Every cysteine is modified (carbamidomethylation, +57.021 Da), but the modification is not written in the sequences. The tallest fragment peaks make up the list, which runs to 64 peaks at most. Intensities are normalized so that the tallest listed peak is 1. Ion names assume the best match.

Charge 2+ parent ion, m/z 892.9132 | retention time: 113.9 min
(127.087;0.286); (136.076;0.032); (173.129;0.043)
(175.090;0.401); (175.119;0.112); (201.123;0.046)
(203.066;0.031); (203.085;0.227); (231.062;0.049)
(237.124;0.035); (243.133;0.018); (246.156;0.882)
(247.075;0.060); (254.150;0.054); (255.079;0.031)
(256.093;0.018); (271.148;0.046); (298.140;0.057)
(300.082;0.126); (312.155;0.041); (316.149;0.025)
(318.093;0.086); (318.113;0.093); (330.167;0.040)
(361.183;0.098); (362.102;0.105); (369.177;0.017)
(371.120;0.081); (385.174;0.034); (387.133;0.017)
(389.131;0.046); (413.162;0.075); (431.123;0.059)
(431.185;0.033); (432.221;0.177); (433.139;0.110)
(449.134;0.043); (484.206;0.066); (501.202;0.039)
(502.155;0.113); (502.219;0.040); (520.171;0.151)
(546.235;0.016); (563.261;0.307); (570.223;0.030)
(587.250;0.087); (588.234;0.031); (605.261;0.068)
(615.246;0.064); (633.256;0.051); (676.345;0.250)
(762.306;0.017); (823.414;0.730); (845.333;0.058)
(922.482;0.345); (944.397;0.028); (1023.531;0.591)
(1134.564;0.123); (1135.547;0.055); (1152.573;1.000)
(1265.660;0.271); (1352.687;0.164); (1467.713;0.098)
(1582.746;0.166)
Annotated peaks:
1152.573 y10+
246.156 y2+
823.414 y7+
1023.531 y9+
175.090 a2+
922.482 y8+
563.261 y5+
1265.660 y11+
676.345 y6+
203.085 b2+
432.221 y4+
1582.746 y14+
1352.687 y12+
520.171 b5+
300.082 int(DDS-H2O)
1134.564 y10-H2O+
175.119 y1+
433.139 b4+
362.102 int(MDD)
1467.713 y13+
361.183 y3+
318.113 b3+
318.093 int(DDS)
605.261 a6+
615.246 b6-H2O+
247.075 int(MD)
845.333 b8-H2O+
298.140 int(DSI-H2O)
1135.547 y10-NH3+
633.256 b6+
231.062 int(DD)
201.123 int(SI)
449.134 int(MDDS)
173.129 int(SI-CO)
312.155 int(SIE-H2O)
330.167 int(SIE)
203.066 int(DS)
944.397 b9-H2O+
316.149 int(DSI)
243.133 int(IE)
546.235 y5-NH3+
Sequence: AMDDSIETVFLMADAR
Estimated probability: 0.99
Formula: C75H121N19O27S2; Mass error: -0.1 ppm; Intensity explained: 85%; Backbone bonds with an ion: 14 of 15; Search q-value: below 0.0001; From protein: Phosphopantetheine adenylyltransferase (coaD, A1BAJ6)

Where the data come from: Sampled organism(s): Paracoccus denitrificans PD1222. The sample: strain: PD1222; material: cells; time: mid-exponential phase; extract: SDS lysate, tryptic peptides (SP3). The digesting enzyme was trypsin. MS used: Q Exactive.